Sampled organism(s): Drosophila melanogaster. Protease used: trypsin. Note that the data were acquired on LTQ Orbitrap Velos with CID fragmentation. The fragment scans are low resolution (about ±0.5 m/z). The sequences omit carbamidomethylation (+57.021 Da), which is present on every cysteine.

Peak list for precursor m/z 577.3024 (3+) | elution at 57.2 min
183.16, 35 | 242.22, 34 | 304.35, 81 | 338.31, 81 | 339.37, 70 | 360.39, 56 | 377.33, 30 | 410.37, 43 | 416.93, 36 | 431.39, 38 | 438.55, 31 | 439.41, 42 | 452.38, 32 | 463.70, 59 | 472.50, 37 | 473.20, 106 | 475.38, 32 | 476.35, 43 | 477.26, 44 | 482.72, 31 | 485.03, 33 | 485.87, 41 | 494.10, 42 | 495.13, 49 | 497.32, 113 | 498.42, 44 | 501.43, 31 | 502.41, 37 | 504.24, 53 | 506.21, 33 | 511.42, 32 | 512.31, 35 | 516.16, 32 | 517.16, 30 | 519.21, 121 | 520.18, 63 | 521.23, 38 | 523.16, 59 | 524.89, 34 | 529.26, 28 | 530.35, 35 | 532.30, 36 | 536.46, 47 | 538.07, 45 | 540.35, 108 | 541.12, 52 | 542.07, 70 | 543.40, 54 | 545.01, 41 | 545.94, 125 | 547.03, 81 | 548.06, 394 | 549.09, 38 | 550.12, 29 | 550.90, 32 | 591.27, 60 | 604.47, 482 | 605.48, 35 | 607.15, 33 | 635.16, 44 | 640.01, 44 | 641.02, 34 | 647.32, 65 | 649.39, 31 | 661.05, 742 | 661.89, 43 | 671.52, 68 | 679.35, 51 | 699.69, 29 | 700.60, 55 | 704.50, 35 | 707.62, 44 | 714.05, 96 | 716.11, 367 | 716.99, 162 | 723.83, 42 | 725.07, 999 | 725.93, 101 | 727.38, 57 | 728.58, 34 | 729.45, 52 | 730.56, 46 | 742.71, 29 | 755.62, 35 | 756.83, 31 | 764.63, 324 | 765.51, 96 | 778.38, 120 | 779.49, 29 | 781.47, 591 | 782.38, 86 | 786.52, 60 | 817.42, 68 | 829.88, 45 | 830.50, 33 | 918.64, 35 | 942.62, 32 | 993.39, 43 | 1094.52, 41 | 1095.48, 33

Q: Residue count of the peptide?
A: 16 residues in total.

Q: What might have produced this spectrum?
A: APIQIITGSAGCKEER
Certainty: 99%

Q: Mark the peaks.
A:
* 304.35 = y2
* 778.38 = y6
* 993.39 = y9
* 497.32 = y9++
* 1094.52 = y10
* 548.06 = y10++
* 604.47 = y11++
* 661.05 = y12++
* 725.07 = y13++
* 781.47 = y14++
* 410.37 = b4
* 714.05 = b14++
* 716.11 = y13-H2O++
* 779.49 = y6 M+1
* 1095.48 = y10 M+1

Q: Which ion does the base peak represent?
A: Ion y13++ is the peak at m/z 725.07: the last 13 residues (QIITGSAGCKEER), charge 2+.

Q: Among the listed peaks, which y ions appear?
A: y2, y6, y9, y10, y11, y12, y13 and y14.

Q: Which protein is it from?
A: Purple acid phosphatase (Dmel\CG1637, Q9VZ58), residues 373 to 388.